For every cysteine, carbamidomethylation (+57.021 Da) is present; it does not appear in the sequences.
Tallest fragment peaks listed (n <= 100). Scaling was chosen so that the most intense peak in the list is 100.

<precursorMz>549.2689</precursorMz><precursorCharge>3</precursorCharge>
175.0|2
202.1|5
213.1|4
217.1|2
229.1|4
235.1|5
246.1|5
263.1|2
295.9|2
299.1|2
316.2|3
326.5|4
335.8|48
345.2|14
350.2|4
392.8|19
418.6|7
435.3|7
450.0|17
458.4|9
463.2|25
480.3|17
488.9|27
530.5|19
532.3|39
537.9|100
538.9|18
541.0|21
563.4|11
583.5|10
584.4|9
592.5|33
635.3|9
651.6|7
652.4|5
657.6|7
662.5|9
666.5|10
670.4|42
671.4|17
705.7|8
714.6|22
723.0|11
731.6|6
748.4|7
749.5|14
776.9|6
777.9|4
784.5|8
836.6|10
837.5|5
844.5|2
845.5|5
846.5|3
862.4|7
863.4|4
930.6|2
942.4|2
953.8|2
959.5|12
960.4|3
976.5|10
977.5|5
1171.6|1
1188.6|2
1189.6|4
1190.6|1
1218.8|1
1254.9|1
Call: SNNFDGLNNPDIVAR, probability 99%
PTMs: none
Elemental formula: C69H108N22O25
Monoisotopic mass: 1644.7856 Da
Intensity explained: 47%
Bonds covered: 11 of 14
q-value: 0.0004
Neutral mass: 1644.785 Da
Fragment annotation: 175.0 [y1] | 246.1 [y2] | 345.2 [y3] | 458.4 [y4] | 670.4 [y6] | 335.8 [y6(2+)] | 784.5 [y7] | 392.8 [y7(2+)] | 450.0 [y8(2+)] | 592.5 [y11(2+)] | 723.0 [y13(2+)] | 202.1 [b2] | 316.2 [b3] | 463.2 [b4] | 635.3 [b6] | 748.4 [b7] | 862.4 [b8] | 976.5 [b9] | 488.9 [b9(2+)] | 1188.6 [b11] | 651.6 [b12(2+)] | 229.1 [y2-17] | 583.5 [y11-18(2+)] | 299.1 [b3-17] | 435.3 [a4] | 671.4 [y6 13C] | 863.4 [b8 13C] | 977.5 [b9 13C]

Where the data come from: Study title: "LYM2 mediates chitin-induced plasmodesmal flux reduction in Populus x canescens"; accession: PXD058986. The sample was obtained from Populus tremula x Populus alba. Proteins were proteolysed with trypsin. The instrument was LTQ Orbitrap Velos. Fragment m/z values are accurate only to about 0.5.